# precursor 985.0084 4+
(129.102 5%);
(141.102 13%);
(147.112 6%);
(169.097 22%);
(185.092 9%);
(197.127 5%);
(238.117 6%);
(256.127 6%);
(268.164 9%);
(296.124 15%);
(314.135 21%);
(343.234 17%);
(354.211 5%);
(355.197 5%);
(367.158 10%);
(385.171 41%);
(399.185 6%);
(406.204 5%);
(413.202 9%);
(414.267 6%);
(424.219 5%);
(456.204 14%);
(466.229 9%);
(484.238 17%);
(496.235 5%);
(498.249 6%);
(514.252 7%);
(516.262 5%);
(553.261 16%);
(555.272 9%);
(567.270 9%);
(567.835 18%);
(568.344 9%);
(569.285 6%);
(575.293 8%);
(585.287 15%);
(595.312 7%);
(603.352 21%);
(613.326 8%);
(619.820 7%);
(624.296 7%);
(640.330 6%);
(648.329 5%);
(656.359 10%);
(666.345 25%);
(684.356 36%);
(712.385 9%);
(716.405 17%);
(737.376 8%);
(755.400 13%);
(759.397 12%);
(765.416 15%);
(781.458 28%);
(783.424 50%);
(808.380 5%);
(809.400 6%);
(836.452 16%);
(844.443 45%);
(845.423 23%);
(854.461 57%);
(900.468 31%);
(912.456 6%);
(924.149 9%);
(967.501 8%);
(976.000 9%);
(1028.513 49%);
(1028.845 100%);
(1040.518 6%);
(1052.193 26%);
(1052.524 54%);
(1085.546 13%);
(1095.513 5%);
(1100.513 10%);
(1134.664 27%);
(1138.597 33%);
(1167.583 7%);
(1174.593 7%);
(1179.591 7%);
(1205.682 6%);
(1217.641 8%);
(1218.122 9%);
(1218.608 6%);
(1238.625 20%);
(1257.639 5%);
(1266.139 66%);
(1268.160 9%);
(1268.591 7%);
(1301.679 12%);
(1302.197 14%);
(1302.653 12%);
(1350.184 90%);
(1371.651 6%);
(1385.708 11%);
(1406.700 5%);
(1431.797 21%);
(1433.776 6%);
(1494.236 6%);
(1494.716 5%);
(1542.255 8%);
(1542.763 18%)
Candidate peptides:
  APVSETVVAPSEAPAPSAPVEKEMMPEAPQKPQAAAPVK: almost certain
PTMs: none
Formula: C173H282N44O56S2
Explained intensity: 80%
Bond coverage: 23 of 38
From protein: Uncharacterized protein (Amuc_1129, B2UR70)
Protein positions: 84-122
Residues the ladder does not order: A1-P2, P10-E12, S17-A18, P19-V20, K22-M25, P26-E27, P29-K31, P32-A35, P37-V38
Labelled peaks:
129.102	y1-H2O
141.102	a2
147.112	y1
169.097	b2
185.092	internal PS
197.127	internal PV
238.117	internal APS-H2O
256.127	internal APS
268.164	b3
296.124	internal PSE-H2O
314.135	internal PSE
343.234	y3
354.211	internal PQK
355.197	b4
385.171	internal APSE
413.202	internal PVSE
414.267	y4
424.219	internal PAPSA
466.229	b5-H2O
484.238	b5
514.252	internal PVSET
553.261	internal PSEAPA
567.270	b6-H2O
567.835	y11++
585.287	b6
603.352	y12++
656.359	a7
666.345	b7-H2O
684.356	b7
716.405	y14++
759.397	y21+++
765.416	b8-H2O
781.458	y8
783.424	b8
836.452	b9-H2O
844.443	y24+++
854.461	b9
900.468	y26+++
924.149	y27+++
967.501	y18-NH3++
976.000	y18++
1028.513	y30+++
1028.845	y30+++ isotope
1040.518	y19++
1052.193	y31+++
1052.524	y31+++ isotope
1134.664	y11
1138.597	y21++
1167.583	b12
1179.591	b24-NH3++
1205.682	y12
1217.641	y23++
1238.625	b13
1257.639	y24-NH3++
1266.139	y24++
1301.679	y25++
1350.184	y26++
1385.708	y27++
1406.700	b15
1431.797	y14
1542.255	y30++
1542.763	y30++ isotope

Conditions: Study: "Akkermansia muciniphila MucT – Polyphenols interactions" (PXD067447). Sample source (organism): Akkermansia muciniphila ATCC BAA-835. Recorded for this sample: strain: MucT (ATCC BAA-835); material: cells; medium: basal medium; treatment: vehicle control; time: 12 h. enzyme=trypsin. Which instrument and fragmentation? Orbitrap Exploris 480 and HCD.